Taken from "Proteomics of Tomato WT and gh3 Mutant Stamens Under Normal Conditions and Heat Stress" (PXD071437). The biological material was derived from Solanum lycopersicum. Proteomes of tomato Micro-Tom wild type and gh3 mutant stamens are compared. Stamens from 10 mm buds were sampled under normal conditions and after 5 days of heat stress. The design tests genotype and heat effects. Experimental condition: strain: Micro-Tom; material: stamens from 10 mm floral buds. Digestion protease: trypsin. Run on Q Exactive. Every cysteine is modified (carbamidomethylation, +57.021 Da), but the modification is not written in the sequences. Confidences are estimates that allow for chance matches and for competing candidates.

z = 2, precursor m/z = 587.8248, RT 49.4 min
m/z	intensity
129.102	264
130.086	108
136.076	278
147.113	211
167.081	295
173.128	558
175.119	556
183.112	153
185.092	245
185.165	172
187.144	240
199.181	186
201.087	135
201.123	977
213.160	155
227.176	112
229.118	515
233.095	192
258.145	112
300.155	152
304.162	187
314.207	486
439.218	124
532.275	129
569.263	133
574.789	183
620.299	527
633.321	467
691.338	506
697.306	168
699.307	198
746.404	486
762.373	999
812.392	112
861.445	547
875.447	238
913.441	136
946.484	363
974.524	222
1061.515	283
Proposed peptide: SLLVAAGTTADR
Probability correct: 0.99
Alternatives: none in contention
Modifications: none
Elemental formula: C49H87N15O18
Mass error: -0.3 ppm
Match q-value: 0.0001
From protein: Non-specific lipid-transfer protein (A0A3Q7IKQ0)
Species: Solanum lycopersicum
What each peak is: 173.13 [a2], 175.12 [y1], 183.11 [b2-H2O], 185.17 [int. LV-CO], 199.18 [int. LL-CO], 201.12 [b2], 213.16 [int. LV], 227.18 [int. LL], 314.21 [b3], 620.30 [y6], 691.34 [y7], 762.37 [y8], 861.45 [y9], 974.52 [y10]
Apparently also in the isolation window: LDAELTVEER [z=2] - 229.12 [b2], 300.16 [b3], 304.16 [y2], 532.28 [y4], 633.32 [y5], 746.40 [y6], 875.45 [y7], 946.48 [y8], 1061.52 [y9]